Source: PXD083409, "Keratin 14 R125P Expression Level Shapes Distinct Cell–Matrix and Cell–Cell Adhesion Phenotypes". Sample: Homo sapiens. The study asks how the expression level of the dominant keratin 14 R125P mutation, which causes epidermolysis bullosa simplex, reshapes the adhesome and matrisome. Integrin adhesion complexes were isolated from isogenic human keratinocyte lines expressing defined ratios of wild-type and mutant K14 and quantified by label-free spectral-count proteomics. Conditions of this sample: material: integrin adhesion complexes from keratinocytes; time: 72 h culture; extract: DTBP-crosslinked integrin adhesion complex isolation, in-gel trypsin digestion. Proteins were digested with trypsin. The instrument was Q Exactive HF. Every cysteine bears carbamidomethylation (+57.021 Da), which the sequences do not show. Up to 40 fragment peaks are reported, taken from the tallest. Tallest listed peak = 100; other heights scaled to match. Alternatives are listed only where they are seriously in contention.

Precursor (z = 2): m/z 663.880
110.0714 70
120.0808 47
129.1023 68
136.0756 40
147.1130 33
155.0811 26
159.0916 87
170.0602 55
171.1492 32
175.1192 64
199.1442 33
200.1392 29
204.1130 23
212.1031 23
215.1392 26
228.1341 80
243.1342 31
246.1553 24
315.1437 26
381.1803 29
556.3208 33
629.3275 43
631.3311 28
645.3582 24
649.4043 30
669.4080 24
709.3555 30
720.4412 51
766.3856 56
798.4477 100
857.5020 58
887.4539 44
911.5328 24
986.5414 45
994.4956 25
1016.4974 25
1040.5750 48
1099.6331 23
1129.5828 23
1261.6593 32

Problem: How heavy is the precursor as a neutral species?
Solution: Using (m/z − 1.00728) × 2, the mass is 1325.745 Da.

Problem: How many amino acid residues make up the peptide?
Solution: Peptide length = 11 residues.

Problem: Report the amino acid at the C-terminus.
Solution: Arginine (R)

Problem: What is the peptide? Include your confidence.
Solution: INIEHALTFLR, 99%

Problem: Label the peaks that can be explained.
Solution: immonium H at 110.0714, immonium F at 120.0808, y1 at 175.1192, a2 at 200.1392, b2 at 228.1341, y5 at 649.4043, y6 at 720.4412, y7 at 857.5020, y8 at 986.5414, y9 at 1099.6331

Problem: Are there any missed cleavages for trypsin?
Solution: None.

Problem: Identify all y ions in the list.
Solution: y1, y5, y6, y7, y8 and y9.

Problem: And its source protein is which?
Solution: Nesprin-2 (SYNE2, Q8WXH0), residues 92 to 102.

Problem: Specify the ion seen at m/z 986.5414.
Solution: m/z 986.5414 is due to y8, that is, the last 8 residues (EHALTFLR), charge 1+.